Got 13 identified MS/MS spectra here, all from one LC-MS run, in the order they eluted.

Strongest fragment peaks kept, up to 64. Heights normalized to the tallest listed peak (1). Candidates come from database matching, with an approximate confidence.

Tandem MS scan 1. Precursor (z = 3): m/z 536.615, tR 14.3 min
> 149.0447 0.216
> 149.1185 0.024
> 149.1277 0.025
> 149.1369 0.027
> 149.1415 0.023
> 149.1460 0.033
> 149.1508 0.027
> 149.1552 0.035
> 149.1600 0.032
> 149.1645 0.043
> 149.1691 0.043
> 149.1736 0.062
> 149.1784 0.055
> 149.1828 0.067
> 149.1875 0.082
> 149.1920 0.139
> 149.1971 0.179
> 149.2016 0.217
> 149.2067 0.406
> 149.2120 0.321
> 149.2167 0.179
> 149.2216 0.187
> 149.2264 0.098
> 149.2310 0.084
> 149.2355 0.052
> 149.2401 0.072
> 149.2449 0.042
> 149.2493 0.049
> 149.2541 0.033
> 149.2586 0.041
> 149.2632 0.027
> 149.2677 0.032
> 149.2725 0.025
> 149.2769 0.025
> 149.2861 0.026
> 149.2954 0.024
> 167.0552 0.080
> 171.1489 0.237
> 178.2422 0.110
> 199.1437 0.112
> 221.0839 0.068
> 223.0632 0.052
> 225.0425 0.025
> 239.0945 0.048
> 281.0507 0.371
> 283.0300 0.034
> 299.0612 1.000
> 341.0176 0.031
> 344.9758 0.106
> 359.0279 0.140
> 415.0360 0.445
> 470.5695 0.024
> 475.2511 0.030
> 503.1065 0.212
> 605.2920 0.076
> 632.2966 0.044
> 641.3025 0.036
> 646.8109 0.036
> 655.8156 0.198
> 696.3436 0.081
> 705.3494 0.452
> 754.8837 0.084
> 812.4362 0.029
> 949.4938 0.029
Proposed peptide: VVVTMEHSAKGNAHK - 90%
Modified residues: none
Chemical formula: C68H114N22O21S
Theoretical neutral mass: 1606.8250 Da
Protein: Succinyl-CoA:3-ketoacid coenzyme A transferase 1, mitochondrial (OXCT1, P55809)
Labelled peaks:
171.15: a2
199.14: b2
470.57: y13+++
475.25: y9++
605.29: y11++
646.81: y12-H2O++
655.82: y12++
696.34: y13-H2O++
705.35: y13++
754.88: y14++
812.44: y8
949.49: y9

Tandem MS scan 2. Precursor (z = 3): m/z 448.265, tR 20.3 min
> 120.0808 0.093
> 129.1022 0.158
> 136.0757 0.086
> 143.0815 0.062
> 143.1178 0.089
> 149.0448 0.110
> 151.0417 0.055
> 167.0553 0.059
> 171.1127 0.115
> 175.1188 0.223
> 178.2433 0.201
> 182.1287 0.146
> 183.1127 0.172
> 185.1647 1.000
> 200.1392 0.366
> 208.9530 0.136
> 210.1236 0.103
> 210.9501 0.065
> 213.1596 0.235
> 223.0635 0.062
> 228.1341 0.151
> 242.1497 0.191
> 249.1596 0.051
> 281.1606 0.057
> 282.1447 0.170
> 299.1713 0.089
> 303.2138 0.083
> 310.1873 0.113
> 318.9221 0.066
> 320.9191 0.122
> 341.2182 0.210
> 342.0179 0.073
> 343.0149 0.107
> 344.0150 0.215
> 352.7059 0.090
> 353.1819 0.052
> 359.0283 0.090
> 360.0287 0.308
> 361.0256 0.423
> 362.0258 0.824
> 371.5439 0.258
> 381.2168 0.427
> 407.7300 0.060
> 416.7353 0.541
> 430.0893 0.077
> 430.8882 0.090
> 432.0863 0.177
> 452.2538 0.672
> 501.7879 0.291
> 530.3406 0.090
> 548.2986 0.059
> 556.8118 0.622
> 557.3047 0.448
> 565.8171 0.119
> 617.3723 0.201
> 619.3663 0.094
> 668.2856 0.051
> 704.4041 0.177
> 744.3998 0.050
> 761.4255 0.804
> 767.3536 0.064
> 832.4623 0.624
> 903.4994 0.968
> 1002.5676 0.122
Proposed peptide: VIQVAAGSSNLKR - 99%
Modified residues: none
Chemical formula: C57H103N19O18
Theoretical neutral mass: 1341.7728 Da
Protein: Aldehyde dehydrogenase, mitochondrial (ALDH2, P05091)
Labelled peaks:
143.08: internal AA
143.12: internal VA-CO
171.11: internal VA
175.12: y1
185.16: a2
200.14: y3-NH3++
213.16: b2
228.13: internal QV
242.15: internal IQ
299.17: internal QVA
303.21: y2
341.22: b3
352.71: y6++
381.22: y7++
407.73: y8-H2O++
416.74: y8++
452.25: y9++
501.79: y10++
530.34: y4
556.81: y11-H2O++
557.30: y11-NH3++
565.82: y11++
617.37: y5
704.40: y6
744.40: y7-NH3
761.43: y7
832.46: y8
903.50: y9
1002.57: y10

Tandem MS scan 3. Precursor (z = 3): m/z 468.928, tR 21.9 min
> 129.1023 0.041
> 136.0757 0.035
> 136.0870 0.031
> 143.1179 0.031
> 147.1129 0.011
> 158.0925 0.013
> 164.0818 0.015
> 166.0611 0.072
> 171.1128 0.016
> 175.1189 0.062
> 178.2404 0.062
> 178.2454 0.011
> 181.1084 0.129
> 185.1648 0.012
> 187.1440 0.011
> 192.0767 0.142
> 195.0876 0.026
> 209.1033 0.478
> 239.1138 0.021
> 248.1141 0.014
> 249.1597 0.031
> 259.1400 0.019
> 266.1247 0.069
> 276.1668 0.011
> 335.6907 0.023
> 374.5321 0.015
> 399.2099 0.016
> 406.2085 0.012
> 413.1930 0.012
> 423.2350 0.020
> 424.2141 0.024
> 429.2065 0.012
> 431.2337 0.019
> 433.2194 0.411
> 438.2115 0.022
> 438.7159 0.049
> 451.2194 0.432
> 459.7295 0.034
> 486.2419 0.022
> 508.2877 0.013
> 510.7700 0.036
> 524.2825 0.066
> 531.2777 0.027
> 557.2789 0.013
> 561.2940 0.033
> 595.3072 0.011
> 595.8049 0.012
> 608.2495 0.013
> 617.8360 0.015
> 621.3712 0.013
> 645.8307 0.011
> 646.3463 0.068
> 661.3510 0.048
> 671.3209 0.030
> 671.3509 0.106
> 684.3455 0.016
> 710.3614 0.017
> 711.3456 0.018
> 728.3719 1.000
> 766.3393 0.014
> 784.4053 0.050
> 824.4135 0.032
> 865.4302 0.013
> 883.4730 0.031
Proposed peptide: LGITHVLNASHSR - 90%
Modified residues: none
Chemical formula: C60H101N21O18
Theoretical neutral mass: 1403.7633 Da
Protein: Dual specificity protein phosphatase 26 (DUSP26, Q9BV47)
Labelled peaks:
143.12: a2
158.09: y1-NH3
171.11: b2
175.12: y1
374.53: y10+++
399.21: y3
431.23: y12+++
486.24: y4
510.77: y9++
557.28: y5
561.29: y10++
617.84: y11++
621.37: b6
646.35: y12++
671.32: y6
784.41: y7
883.47: y8
Likely also present: AHGFTFTR/2 at m/z 468.74, with b2 209.10, b3 266.12, y2 276.17, b4 413.19, y3 423.24, y4 524.28, y5 671.35, y6 728.37, y7 865.43

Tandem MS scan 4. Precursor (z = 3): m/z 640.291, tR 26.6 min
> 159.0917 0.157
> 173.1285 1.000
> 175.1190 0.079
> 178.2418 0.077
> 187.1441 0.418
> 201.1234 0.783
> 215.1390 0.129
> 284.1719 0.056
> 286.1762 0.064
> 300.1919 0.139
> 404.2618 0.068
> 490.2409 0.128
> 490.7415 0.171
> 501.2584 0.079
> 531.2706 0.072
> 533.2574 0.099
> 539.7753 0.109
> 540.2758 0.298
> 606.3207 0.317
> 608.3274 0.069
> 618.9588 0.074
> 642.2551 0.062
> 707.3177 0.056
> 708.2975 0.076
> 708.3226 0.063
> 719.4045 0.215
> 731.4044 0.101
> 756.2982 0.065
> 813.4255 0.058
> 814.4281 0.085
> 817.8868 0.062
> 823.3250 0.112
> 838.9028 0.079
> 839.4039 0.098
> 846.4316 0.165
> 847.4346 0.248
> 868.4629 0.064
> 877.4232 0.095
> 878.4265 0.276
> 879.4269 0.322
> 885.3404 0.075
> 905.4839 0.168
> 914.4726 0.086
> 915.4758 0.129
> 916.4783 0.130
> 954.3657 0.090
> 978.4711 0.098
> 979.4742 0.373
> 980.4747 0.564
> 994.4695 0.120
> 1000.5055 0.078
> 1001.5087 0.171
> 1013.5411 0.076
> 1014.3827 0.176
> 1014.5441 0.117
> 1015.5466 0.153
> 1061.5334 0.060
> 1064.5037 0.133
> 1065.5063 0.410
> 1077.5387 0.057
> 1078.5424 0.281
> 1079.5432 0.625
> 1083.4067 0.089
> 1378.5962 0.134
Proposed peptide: M[Oxidation]HEDINEEWISDKTR - 90%
Modified residues: oxidation on M1
Chemical formula: C80H123N23O30S
Theoretical neutral mass: 1917.8527 Da
Protein: NADH-ubiquinone oxidoreductase 75 kDa subunit, mitochondrial (NDUFS1, P28331)
Labelled peaks:
159.09: imm W
175.12: y1
404.26: y3
606.32: y5
618.96: precursor-CH4SO+++
642.26: b5
719.40: y6
756.30: b6
817.89: y13++
885.34: b7
905.48: y7
1014.38: b8

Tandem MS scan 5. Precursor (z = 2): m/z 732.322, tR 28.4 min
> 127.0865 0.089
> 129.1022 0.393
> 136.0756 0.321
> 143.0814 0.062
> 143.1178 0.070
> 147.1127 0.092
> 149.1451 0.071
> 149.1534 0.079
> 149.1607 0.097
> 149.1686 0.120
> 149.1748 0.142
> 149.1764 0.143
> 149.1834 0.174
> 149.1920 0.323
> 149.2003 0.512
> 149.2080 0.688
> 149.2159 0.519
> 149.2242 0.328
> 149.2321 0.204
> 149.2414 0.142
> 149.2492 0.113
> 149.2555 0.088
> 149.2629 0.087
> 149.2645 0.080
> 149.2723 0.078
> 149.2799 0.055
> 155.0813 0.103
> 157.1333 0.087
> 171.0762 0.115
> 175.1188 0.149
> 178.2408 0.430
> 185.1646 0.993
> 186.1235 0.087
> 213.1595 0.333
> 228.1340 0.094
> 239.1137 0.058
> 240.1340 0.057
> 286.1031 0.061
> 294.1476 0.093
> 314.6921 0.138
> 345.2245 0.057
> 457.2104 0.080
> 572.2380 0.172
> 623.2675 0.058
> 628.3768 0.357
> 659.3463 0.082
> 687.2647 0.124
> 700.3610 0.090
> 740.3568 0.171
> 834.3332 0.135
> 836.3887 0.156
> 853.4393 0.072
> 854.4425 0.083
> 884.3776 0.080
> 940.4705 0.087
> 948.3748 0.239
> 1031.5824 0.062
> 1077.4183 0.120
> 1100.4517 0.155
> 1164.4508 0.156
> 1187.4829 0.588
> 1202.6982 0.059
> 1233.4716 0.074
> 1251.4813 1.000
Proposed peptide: LVSSENFDDYM[Oxidation]K - 99%
Modified residues: oxidation on M11
Chemical formula: C63H94N14O24S
Theoretical neutral mass: 1462.6286 Da
Labelled peaks:
129.10: y1-H2O
136.08: imm Y
147.11: y1
185.16: a2
213.16: b2
294.15: y2
457.21: y3
572.24: y4
623.27: y5-CH4SO
687.26: y5
834.33: y6
884.38: y7-CH4SO
948.37: y7
1077.42: y8
1100.45: y9-CH4SO
1164.45: y9
1187.48: y10-CH4SO
1233.47: y10-H2O
1251.48: y10

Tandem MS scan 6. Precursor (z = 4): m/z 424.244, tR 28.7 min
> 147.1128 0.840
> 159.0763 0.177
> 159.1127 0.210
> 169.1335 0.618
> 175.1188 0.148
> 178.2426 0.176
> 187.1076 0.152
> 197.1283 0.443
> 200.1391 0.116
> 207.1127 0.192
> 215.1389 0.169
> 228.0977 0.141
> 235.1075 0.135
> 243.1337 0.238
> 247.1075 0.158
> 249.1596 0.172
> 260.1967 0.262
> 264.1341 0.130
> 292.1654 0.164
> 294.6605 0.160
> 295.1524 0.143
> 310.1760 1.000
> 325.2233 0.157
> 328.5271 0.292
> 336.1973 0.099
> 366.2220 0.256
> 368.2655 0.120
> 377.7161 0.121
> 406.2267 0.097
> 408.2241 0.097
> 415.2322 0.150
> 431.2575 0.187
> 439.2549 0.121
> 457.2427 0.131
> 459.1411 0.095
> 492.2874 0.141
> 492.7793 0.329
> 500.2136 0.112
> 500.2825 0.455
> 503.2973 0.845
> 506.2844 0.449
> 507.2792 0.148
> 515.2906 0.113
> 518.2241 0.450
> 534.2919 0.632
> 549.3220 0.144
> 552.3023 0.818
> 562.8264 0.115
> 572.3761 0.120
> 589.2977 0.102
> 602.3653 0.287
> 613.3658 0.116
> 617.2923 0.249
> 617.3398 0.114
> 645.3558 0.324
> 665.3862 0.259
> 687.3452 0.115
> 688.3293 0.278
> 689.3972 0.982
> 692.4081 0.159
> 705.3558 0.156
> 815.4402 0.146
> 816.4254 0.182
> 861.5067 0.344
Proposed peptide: QYKDVAKPVIELYK - 90%
Modified residues: none
Chemical formula: C80H128N18O22
Theoretical neutral mass: 1692.9451 Da
Protein: Adenylate kinase 4, mitochondrial (AK4, P27144)
Labelled peaks:
147.11: y1
169.13: internal PV-CO
197.13: internal PV
200.14: internal AK
215.14: internal IE-CO
243.13: internal IE
264.13: a2
292.17: y2-H2O
310.18: y2
325.22: internal KPV
408.22: b7-H2O++
431.26: y7++
439.25: internal PVIE
457.24: b8-NH3++
506.28: b9-H2O++
515.29: b9++
518.22: b4-NH3
534.29: y4-H2O
552.30: y4
562.83: b10-H2O++
617.29: b5-NH3
665.39: y5
687.35: b6-H2O
688.33: b6-NH3
705.36: b6
815.44: b7-H2O
816.43: b7-NH3
861.51: y7

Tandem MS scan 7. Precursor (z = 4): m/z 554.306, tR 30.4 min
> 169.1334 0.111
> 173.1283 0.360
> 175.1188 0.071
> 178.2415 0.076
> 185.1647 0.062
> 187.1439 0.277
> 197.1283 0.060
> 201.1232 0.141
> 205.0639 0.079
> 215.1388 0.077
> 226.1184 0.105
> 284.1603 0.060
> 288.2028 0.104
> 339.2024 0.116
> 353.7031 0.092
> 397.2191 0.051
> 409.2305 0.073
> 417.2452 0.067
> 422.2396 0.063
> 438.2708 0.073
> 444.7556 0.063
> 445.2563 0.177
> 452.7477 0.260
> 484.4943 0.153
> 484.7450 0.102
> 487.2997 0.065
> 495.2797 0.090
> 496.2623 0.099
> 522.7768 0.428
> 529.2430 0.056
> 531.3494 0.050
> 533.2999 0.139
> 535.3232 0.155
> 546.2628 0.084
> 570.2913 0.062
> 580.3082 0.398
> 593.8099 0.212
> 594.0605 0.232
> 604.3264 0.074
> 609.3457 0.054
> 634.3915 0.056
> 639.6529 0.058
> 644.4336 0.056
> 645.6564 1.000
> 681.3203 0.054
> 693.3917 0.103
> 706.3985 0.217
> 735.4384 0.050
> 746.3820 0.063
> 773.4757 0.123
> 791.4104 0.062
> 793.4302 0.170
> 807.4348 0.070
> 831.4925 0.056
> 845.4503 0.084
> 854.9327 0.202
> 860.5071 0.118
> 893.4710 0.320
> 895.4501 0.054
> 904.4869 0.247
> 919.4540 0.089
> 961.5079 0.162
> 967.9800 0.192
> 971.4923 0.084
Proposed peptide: QPPKSPQVLYSPVSPLSPHR - 90%
Modified residues: none
Chemical formula: C101H160N28O28
Theoretical neutral mass: 2213.1957 Da
Protein: Protein bassoon (BSN, Q9UPA5)
Labelled peaks:
175.12: y1
226.12: b2
353.70: y6++
397.22: y7++
409.23: y3
495.28: y9++
496.26: y4
604.33: b11-H2O++
609.35: y5
706.40: y6
746.38: b7-NH3
793.43: y7
845.45: b8-NH3
Likely also present: M[Oxidation]GPNIYELR/2 at m/z 554.78, with b2 205.06, y2 288.20, y3 417.25, b5 529.24, y4 580.31, y5 693.39, y6 807.43, y7 904.49, y8 961.51

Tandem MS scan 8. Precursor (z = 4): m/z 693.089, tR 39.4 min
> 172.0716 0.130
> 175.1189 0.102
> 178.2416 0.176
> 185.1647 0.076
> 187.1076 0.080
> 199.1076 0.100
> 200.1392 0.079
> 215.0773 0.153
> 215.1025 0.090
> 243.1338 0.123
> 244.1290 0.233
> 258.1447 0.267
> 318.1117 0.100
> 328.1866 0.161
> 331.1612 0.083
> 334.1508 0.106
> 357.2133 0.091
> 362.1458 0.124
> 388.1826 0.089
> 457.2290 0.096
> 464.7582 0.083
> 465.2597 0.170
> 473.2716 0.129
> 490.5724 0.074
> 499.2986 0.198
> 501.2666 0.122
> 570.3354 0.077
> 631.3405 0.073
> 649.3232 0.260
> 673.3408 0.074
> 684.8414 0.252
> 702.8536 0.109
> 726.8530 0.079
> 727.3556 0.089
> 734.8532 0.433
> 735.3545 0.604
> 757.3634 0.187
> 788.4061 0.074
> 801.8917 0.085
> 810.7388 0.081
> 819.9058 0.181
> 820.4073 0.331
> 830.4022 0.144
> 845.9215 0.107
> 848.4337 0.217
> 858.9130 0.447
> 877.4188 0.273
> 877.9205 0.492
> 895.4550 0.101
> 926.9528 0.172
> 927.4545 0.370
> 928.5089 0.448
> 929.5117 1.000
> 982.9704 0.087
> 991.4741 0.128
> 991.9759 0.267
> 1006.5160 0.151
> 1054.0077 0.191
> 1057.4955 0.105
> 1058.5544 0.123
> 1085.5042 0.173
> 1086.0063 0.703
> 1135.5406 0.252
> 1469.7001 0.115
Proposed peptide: SGVSGIVGMEVDGLPFHNTHAEM[Oxidation]IQK - 90%
Modified residues: oxidation on M23
Chemical formula: C119H189N33O39S2
Theoretical neutral mass: 2768.3262 Da
Protein: D-glutamate cyclase, mitochondrial (DGLUCY, Q7Z3D6)
Labelled peaks:
244.13: b3
258.14: y2-NH3
331.16: b4
388.18: b5
473.27: a6
501.27: b6
702.85: y12-CH4SO++
734.85: y12++
735.35: y12++ isotope
819.91: y14++
820.41: y14++ isotope
877.42: y15++
877.92: y15++ isotope
926.95: y16++
927.45: y16++ isotope
982.97: y17-NH3++
991.47: y17++
991.98: y17++ isotope
1085.50: y19++

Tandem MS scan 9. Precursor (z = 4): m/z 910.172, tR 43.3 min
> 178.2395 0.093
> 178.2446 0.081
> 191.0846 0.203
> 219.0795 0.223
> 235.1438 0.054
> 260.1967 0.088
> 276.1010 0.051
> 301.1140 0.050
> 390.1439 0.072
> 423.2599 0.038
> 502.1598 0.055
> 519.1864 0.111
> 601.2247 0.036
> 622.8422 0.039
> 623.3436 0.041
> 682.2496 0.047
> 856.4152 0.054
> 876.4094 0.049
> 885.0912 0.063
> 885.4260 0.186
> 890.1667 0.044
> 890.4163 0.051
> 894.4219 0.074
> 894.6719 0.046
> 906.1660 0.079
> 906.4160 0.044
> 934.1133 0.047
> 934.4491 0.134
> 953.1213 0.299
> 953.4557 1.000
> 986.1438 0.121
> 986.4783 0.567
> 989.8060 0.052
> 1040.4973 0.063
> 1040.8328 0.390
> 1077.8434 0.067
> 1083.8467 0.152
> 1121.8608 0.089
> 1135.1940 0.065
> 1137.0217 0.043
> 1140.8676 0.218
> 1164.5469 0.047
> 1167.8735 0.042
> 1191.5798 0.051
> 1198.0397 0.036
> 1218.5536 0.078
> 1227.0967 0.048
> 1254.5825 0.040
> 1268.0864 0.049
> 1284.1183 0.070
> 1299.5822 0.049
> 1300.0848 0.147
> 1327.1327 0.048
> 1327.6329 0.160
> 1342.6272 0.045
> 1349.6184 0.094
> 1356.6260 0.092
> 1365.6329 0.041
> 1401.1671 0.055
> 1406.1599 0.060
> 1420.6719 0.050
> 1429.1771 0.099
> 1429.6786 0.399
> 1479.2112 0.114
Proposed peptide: M[Oxidation]AGNEYVGFSNATFQSERESGDRNFAIGYYLK - 90%
Modified residues: oxidation on M1
Chemical formula: C160H233N43O53S
Theoretical neutral mass: 3636.6580 Da
Protein: Glutaminase kidney isoform, mitochondrial (GLS, O94925)
Labelled peaks:
191.08: a2
219.08: b2
260.20: y2
276.10: b3
301.11: internal GNE
390.14: b4
423.26: y3
502.16: b5-NH3
519.19: b5
622.84: y10++
623.34: y10++ isotope
682.25: b6
885.09: y23+++
885.43: y23+++ isotope
934.11: y24+++
934.45: y24+++ isotope
953.12: y25+++
986.14: y26+++
1040.50: y27+++
1327.13: y23++
1420.67: y25-NH3++
1429.18: y25++

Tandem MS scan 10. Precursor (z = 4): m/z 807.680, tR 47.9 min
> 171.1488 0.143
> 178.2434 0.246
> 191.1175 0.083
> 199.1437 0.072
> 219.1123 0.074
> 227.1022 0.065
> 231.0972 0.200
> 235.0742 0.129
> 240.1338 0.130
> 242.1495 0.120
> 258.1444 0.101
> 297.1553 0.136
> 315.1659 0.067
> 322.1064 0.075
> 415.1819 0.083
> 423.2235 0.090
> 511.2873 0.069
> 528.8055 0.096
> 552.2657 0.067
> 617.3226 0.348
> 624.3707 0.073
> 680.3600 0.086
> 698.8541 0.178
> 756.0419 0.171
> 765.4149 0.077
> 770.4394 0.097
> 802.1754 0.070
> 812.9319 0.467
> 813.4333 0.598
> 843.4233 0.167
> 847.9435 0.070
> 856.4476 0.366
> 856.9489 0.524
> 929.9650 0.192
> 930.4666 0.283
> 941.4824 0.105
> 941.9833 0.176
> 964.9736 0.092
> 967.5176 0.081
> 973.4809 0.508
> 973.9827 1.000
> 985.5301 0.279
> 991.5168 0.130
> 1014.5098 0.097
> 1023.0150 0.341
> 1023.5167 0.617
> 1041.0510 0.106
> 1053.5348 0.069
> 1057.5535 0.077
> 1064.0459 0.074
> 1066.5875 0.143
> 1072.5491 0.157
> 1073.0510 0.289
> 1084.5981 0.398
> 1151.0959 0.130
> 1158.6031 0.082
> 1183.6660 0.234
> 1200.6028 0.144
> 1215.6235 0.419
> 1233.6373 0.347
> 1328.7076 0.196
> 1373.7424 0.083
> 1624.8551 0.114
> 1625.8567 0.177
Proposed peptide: EKISALQSAGVVVSM[Oxidation]SPAQLGTTIYKEFEK - 99%
Modified residues: oxidation on M15
Chemical formula: C143H235N35O47S
Theoretical neutral mass: 3226.6795 Da
Protein: Succinate--CoA ligase [ADP/GDP-forming] subunit alpha, mitochondrial (SUCLG1, P53597)
Labelled peaks:
171.15: internal VV-CO
199.14: internal VV
235.07: internal SM[Oxidation]
240.13: b2-H2O
242.15: internal LQ
258.14: b2
297.16: internal PAQ
315.17: internal SAGV
322.11: internal SM[Oxidation]S
423.22: y3
511.29: b5-H2O
552.27: y4
624.37: b6-H2O
680.36: y5
770.44: b7
812.93: y14++
813.43: y14++ isotope
843.42: y6
856.45: y15++
856.95: y15++ isotope
929.97: y16++
930.47: y16++ isotope
941.48: b19-H2O++
941.98: b19-NH3++
964.97: y17-NH3++
967.52: b10-H2O
973.48: y17++
973.98: y17++ isotope
985.53: b10
1014.51: y18-NH3++
1023.02: y18++
1023.52: y18++ isotope
1057.55: y8
1064.05: y19-NH3++
1066.59: b11-H2O
1072.55: y19++
1073.05: y19++ isotope
1084.60: b11
1158.60: y9
1183.67: b12
1215.62: y10
1328.71: y11
1624.86: y14
1625.86: y14 isotope

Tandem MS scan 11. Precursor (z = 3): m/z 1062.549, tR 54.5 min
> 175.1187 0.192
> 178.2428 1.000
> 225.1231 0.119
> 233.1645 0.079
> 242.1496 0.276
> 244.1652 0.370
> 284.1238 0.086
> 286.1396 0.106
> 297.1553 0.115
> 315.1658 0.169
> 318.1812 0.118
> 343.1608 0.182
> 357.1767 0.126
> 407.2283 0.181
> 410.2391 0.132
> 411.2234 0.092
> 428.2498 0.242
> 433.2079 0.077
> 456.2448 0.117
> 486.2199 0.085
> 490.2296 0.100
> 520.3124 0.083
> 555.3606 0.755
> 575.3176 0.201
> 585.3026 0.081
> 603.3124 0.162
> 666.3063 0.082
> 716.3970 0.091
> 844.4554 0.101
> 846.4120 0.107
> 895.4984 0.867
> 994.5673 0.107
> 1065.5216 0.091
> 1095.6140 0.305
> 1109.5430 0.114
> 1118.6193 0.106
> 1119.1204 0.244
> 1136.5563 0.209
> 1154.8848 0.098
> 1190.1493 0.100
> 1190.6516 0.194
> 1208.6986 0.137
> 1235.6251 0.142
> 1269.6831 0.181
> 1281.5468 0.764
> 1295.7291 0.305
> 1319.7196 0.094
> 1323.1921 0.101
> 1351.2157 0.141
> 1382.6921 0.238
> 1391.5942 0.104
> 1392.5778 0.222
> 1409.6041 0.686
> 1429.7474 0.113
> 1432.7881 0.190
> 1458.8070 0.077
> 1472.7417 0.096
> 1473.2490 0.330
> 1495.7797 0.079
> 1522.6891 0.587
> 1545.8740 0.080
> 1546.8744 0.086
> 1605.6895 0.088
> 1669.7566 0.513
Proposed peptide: LQDEYDSVLYSIVDLHSITVPQDPAVLR - 90%
Modified residues: none
Chemical formula: C143H225N35O47
Theoretical neutral mass: 3184.6292 Da
Protein: Tryptophan--tRNA ligase, mitochondrial (WARS2, Q9UGM6)
Labelled peaks:
175.12: y1
225.12: b2-NH3
242.15: b2
284.12: internal DPA
357.18: b3
486.22: b4
555.36: y5
895.50: y8
994.57: y9
1095.61: y10
1118.62: y20++
1119.12: y20++ isotope
1208.70: y11
1295.73: y12
1432.79: y13
1472.74: y26++
1545.87: y14
1546.87: y14 isotope

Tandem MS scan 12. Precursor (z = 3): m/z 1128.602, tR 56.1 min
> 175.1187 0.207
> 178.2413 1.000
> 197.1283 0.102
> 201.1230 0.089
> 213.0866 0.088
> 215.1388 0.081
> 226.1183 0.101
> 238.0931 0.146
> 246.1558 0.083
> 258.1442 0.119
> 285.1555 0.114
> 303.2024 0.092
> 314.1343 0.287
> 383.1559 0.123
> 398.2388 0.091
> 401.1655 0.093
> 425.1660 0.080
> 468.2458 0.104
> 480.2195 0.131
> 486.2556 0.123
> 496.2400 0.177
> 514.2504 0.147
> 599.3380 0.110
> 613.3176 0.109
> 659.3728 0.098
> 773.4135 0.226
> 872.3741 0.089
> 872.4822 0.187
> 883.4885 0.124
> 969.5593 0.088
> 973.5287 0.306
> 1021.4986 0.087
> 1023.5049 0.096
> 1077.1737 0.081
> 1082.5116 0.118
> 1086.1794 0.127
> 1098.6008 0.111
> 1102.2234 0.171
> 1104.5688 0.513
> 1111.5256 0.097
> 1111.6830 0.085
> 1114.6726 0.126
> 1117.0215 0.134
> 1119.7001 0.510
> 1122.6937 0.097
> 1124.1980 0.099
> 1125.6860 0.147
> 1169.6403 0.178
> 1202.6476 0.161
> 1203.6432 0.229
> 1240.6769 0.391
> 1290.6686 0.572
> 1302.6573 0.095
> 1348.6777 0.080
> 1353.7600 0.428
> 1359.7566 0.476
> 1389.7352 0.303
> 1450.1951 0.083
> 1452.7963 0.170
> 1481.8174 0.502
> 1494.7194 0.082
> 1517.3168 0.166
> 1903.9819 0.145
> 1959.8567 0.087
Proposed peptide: SGIIDLKELEAAIQPDTSLVSVMTVNNEIGVK - 99%
Modified residues: none
Chemical formula: C147H251N37O51S
Theoretical neutral mass: 3382.7905 Da
Protein: Cysteine desulfurase (NFS1, Q9Y697)
Labelled peaks:
201.12: internal SL
213.09: internal PD
226.12: internal QP
258.14: b3
303.20: y3
314.13: internal PDT
401.17: internal PDTS
468.25: b5-H2O
486.26: b5
514.25: internal PDTSL
599.34: b6
613.32: internal PDTSLV
659.37: y6
773.41: y7
872.48: y8
969.56: b9
973.53: y9
1098.60: b10
1104.57: y10
1169.64: b11
1203.64: y11
1240.68: b12
1290.67: y12
1353.76: b13
1389.74: y13
1481.82: b14

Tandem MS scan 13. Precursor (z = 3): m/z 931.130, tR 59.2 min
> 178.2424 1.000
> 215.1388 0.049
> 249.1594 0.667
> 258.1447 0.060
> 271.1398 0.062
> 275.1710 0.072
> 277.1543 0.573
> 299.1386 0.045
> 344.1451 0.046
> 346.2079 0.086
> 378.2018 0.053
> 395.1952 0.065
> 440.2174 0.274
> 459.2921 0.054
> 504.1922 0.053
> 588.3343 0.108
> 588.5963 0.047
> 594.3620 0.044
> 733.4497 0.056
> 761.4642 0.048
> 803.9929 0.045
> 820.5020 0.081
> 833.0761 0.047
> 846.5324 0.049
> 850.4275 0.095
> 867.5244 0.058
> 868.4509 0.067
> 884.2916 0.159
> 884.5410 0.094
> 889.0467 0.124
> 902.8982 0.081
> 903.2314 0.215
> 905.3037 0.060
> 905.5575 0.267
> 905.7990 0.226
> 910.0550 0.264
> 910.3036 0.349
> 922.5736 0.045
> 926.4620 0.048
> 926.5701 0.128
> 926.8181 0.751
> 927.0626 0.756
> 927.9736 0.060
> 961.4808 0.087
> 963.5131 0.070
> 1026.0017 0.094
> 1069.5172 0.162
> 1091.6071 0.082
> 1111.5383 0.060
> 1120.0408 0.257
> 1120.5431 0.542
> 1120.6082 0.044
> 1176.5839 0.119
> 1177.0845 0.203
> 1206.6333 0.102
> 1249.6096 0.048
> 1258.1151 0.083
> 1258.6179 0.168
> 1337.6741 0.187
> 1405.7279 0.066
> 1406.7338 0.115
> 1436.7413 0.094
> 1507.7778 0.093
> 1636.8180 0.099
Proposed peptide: LYYLTSEADVEAVMDKLFDELAQK - 99%
Modified residues: none
Chemical formula: C126H195N27O42S
Theoretical neutral mass: 2790.3674 Da
Protein: AFG1-like ATPase (AFG1L, Q8WV93)
Labelled peaks:
249.16: a2
258.14: y2-NH3
275.17: y2
277.15: b2
344.15: internal DVE
346.21: y3
378.20: internal YLT
440.22: b3
459.29: y4
588.33: y5
850.43: y7
868.45: y15++
961.48: y17++
963.51: y8
1026.00: y18++
1069.52: y19++
1091.61: y9
1111.54: y20-NH3++
1120.04: y20++
1120.54: y20++ isotope
1176.58: y21++
1177.08: y21++ isotope
1206.63: y10
1249.61: y22-NH3++
1258.12: y22++
1258.62: y22++ isotope
1337.67: y11
1436.74: y12
1507.78: y13
1636.82: y14

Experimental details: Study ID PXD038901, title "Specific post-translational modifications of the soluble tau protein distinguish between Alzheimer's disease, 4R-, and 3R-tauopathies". This sample is of Homo sapiens origin. Experimental condition: material: post mortem brain cortex. The digest was prepared with trypsin. Tandem mass spectra were obtained on Orbitrap Fusion Lumos by means of HCD fragmentation.